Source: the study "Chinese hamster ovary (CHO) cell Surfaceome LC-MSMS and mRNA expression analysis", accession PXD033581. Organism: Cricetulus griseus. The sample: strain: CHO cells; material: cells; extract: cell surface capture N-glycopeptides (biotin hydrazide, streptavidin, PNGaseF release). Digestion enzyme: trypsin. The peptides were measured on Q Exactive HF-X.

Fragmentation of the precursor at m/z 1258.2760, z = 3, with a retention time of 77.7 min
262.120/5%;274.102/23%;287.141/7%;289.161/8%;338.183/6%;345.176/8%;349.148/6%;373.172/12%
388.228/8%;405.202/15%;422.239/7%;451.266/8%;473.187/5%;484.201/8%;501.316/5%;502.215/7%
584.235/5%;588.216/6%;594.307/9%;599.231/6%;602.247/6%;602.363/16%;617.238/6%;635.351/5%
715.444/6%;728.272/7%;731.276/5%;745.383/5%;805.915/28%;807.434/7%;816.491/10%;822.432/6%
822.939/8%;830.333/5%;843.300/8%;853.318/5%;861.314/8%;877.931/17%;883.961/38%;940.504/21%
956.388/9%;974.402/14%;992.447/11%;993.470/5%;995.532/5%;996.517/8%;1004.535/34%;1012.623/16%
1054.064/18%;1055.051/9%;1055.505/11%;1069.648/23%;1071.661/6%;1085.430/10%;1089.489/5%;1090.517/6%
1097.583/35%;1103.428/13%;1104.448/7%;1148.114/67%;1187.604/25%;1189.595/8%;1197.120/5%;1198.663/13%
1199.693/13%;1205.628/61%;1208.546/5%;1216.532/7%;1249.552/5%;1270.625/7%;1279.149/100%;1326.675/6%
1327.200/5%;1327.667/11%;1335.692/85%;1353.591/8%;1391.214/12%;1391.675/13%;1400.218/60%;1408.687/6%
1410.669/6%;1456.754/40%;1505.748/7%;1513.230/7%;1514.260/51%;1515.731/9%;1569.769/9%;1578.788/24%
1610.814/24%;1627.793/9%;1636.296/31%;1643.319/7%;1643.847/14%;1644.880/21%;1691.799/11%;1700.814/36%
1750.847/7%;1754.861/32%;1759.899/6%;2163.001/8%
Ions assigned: b3+ at 274.102; y2-NH3+ at 287.141; a4+ at 345.176; b4+ at 373.172; int EVED at 473.187; b5-H2O+ at 484.201; b5+ at 502.215; y11++ at 594.307; b6-H2O+ at 599.231; b6+ at 617.238; y5+ at 635.351; b7-H2O+ at 728.272; y16++ at 805.915; y7+ at 807.434; b8-H2O+ at 843.300; b8+ at 861.314; y17++ at 883.961; y18++ at 940.504; b9-H2O+ at 956.388; b9+ at 974.402; y19-H2O++ at 995.532; y19++ at 1004.535; y20++ at 1054.064; b10-H2O+ at 1085.430; y21++ at 1097.583; b10+ at 1103.428; y22++ at 1148.114; y11+ at 1187.604; y23-NH3++ at 1197.120; y23++ at 1205.628; b11+ at 1216.532; y24-NH3++ at 1270.625; y24++ at 1279.149; y25-H2O++ at 1326.675; y25-NH3++ at 1327.200; y25++ at 1335.692; y26-H2O++ at 1391.214; y26++ at 1400.218; b27-NH3++ at 1410.669; y27++ at 1456.754; y28-NH3++ at 1505.748; y28++ at 1514.260; b30++ at 1569.769; y29++ at 1578.788; y16+ at 1610.814; y30-NH3++ at 1627.793; y30++ at 1636.296; y31-H2O++ at 1691.799; y31++ at 1700.814; b19+ at 2163.001
Proposed peptide: GSEVEDEDLELFN[+0.9840]TSVQLRPPGTAPGPETAAFIER - confident
Calculated monoisotopic mass: 3771.8115 Da | Precursor mass error: -1.4 ppm | Intensity explained: 70% | Order not fixed by the main ion series: G1-E3, P20-A24, P25-E28, T29-A30, A31-R35